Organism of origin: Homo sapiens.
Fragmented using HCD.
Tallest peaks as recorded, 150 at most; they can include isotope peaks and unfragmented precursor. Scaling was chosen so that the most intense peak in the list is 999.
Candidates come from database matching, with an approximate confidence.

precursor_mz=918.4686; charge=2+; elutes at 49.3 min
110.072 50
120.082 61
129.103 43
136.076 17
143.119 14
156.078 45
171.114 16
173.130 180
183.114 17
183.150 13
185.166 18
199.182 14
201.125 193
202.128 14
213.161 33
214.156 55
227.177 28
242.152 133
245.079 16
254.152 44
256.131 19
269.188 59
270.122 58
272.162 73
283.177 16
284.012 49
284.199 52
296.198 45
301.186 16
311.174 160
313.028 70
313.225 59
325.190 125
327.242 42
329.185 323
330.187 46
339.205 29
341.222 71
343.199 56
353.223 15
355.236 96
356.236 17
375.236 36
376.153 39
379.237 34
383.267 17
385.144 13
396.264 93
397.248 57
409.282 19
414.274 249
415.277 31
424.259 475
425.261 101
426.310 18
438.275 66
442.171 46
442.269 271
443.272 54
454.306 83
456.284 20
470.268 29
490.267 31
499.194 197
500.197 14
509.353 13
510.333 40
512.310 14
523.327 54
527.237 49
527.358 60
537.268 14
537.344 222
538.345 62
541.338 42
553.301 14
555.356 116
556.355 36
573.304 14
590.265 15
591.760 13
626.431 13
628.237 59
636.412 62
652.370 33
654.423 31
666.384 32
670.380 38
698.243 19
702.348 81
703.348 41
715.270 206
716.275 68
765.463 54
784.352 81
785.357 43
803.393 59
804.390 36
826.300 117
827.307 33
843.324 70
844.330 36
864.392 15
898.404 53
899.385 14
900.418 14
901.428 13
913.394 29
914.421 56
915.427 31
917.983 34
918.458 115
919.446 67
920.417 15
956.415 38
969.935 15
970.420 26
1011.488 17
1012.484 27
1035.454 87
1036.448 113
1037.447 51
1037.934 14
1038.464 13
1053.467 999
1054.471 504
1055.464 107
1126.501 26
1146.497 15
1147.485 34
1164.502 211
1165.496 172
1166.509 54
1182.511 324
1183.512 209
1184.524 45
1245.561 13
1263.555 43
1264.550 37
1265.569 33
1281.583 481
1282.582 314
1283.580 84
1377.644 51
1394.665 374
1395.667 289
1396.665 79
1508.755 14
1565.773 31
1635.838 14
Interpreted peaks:
156.078  y1+
270.122  y2+
442.171  y4+
499.194  y5+
628.237  y6+
715.270  y7+
843.324  y8+
956.415  y9+
1053.467  y10+
527.237  y10++
1182.511  y11+
591.760  y11++
1281.583  y12+
1394.665  y13+
201.125  b2+
272.162  b3+
329.185  b4+
442.269  b5+
555.356  b6+
654.423  b7+
698.243  y7-NH3+
826.300  y8-NH3+
1035.454  y10-H2O+
1036.448  y10-NH3+
1164.502  y11-H2O+
1377.644  y13-NH3+
183.114  b2-H2O+
254.152  b3-H2O+
311.174  b4-H2O+
424.259  b5-H2O+
537.344  b6-H2O+
636.412  b7-H2O+
765.463  b8-H2O+
173.130  a2+
414.274  a5+
527.358  a6+
626.431  a7+
143.119  internal-VA-CO
171.114  internal-VA
185.166  internal-IV-CO
199.182  internal-II-CO
213.161  internal-IV
214.156  internal-IQ-CO
227.177  internal-II
242.152  internal-IQ
284.199  internal-GII
339.205  internal-PIQ
341.222  internal-VAGI
355.236  internal-AGII
383.267  internal-GIIV
110.072  imm(H)
202.128  b2+ iso1
330.187  b4+ iso1
415.277  a5+ iso1
425.261  b5-H2O+ iso1
443.272  b5+ iso1
500.197  y5+ iso1
538.345  b6-H2O+ iso1
556.355  b6+ iso1
716.275  y7+ iso1
827.307  y8-NH3+ iso1
844.330  y8+ iso1
1037.447  y10-NH3+ iso1
1054.471  y10+ iso1
1165.496  y11-H2O+ iso1
1166.509  y11-H2O+ iso2
1183.512  y11+ iso1
1184.524  y11+ iso2
1282.582  y12+ iso1
1283.580  y12+ iso2
1395.667  y13+ iso1
1396.665  y13+ iso2
What it could be: {"TVAGIIVEPIQSEGGDNH": "confident, 99%"}
PTMs: none
Formula: C78H126N22O29
Backbone bonds with an ion: 15 of 17
Protein match: 4-aminobutyrate aminotransferase, mitochondrial (ABAT, P80404)
Protein positions: 286-303
Protein's organism: Homo sapiens
Order not shown by the fragments: T1-V2, G15-D16